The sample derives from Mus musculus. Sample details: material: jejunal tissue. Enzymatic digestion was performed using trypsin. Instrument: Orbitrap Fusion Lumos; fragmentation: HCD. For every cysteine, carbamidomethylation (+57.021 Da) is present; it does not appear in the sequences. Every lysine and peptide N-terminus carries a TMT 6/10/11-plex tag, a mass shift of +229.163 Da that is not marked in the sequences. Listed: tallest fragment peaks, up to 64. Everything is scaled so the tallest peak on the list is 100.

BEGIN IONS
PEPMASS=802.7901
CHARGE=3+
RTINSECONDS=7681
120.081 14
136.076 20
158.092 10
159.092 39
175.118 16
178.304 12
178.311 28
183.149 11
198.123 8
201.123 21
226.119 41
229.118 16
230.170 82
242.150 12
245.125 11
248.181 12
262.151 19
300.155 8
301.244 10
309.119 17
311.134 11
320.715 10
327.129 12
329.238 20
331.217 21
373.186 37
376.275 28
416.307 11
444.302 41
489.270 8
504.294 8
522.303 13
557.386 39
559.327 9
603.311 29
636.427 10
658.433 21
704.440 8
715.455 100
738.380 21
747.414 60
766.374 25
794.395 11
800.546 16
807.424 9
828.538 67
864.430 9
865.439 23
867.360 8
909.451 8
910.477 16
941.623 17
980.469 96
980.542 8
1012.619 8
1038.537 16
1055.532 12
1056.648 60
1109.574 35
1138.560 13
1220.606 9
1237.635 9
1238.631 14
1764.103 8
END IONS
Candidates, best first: {"TLLTGLLDLQAQYPQFISR": "99%"}
Modified residues: only the fixed ones; Elemental formula: C108[13C]4H181N26[15N]O31; Precursor mass error: -1.5 ppm; Share of listed intensity explained: 61%; Cleavages seen: 16 of 18; Taxon: Mus musculus; Residues the ladder does not order: P14-Q15, F16-I17
Marked peaks:
| m/z | ion |
|---|---|
| 175.12 | y1+ |
| 262.15 | y2+ |
| 522.30 | y4+ |
| 747.41 | y6+ |
| 910.48 | y7+ |
| 1038.54 | y8+ |
| 1109.57 | y9+ |
| 1237.64 | y10+ |
| 331.22 | b1+ |
| 444.30 | b2+ |
| 557.39 | b3+ |
| 658.43 | b4+ |
| 715.46 | b5+ |
| 828.54 | b6+ |
| 941.62 | b7+ |
| 1056.65 | b8+ |
| 158.09 | y1-NH3+ |
| 245.13 | y2-NH3+ |
| 504.29 | y4-H2O+ |
| 1220.61 | y10-NH3+ |
| 416.31 | a2+ |
| 800.55 | a6+ |
| 198.12 | internal-PQ-CO |
| 201.12 | internal-IS |
| 226.12 | internal-PQ |
| 229.12 | internal-LD |
| 242.15 | internal-LQ |
| 373.19 | internal-PQF |
| 120.08 | imm(F) |
| 136.08 | imm(Y) |
| 230.17 | cleaved tag |